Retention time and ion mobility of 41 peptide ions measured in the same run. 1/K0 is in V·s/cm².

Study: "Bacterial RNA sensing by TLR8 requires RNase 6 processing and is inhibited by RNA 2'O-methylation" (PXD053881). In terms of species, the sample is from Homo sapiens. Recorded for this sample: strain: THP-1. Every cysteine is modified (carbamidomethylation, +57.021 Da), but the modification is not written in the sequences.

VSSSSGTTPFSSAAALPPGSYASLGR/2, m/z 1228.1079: 70.4 min, 1/K0 1.261
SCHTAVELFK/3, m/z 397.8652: 26.7 min, 1/K0 0.767
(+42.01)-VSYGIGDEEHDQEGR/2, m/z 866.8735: 29.0 min, 1/K0 1.070
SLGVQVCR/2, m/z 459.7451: 20.1 min, 1/K0 0.791
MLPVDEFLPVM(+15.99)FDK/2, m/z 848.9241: 87.9 min, 1/K0 1.064
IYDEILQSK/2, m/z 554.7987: 39.8 min, 1/K0 0.872
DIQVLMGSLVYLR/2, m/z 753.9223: 89.9 min, 1/K0 1.083
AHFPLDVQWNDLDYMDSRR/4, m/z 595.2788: 76.0 min, 1/K0 0.854
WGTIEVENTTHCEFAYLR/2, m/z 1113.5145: 69.5 min, 1/K0 1.294
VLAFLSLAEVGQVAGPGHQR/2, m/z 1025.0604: 80.8 min, 1/K0 1.283
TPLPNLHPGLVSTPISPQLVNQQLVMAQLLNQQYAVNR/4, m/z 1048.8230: 89.3 min, 1/K0 1.049
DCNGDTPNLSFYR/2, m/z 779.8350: 54.2 min, 1/K0 1.000
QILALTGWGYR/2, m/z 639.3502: 73.6 min, 1/K0 0.931
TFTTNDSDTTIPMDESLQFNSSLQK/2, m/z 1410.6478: 74.6 min, 1/K0 1.356
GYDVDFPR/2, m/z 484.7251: 42.3 min, 1/K0 0.815
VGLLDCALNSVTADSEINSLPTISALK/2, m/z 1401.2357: 91.1 min, 1/K0 1.382
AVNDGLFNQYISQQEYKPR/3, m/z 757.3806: 64.3 min, 1/K0 0.974
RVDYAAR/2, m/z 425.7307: 4.3 min, 1/K0 0.777
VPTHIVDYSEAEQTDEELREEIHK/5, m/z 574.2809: 59.0 min, 1/K0 0.843
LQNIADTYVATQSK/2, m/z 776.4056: 40.3 min, 1/K0 1.006
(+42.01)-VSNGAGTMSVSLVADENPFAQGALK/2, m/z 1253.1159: 85.5 min, 1/K0 1.332
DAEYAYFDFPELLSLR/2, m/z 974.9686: 94.1 min, 1/K0 1.151
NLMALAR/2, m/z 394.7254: 34.0 min, 1/K0 0.742
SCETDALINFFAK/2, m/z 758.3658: 83.5 min, 1/K0 1.029
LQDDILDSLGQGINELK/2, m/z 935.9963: 86.2 min, 1/K0 1.143
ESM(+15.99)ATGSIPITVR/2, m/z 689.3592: 40.0 min, 1/K0 0.943
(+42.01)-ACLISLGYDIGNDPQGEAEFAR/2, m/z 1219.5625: 84.2 min, 1/K0 1.270
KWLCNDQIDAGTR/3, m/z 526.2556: 30.1 min, 1/K0 0.742
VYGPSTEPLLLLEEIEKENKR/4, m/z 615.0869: 83.5 min, 1/K0 0.872
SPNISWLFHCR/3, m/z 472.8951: 68.7 min, 1/K0 0.759
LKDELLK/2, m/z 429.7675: 13.7 min, 1/K0 0.783
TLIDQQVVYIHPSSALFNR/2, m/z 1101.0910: 74.3 min, 1/K0 1.252
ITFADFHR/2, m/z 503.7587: 39.9 min, 1/K0 0.841
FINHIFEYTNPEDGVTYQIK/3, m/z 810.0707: 72.2 min, 1/K0 0.937
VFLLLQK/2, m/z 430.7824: 60.3 min, 1/K0 0.778
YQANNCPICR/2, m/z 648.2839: 12.4 min, 1/K0 0.909
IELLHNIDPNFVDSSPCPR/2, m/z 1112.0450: 71.2 min, 1/K0 1.238
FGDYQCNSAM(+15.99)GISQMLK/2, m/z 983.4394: 64.5 min, 1/K0 1.114
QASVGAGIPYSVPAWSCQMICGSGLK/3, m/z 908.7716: 84.2 min, 1/K0 1.095
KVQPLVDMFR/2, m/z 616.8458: 54.2 min, 1/K0 0.932
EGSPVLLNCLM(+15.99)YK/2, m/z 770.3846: 65.6 min, 1/K0 1.033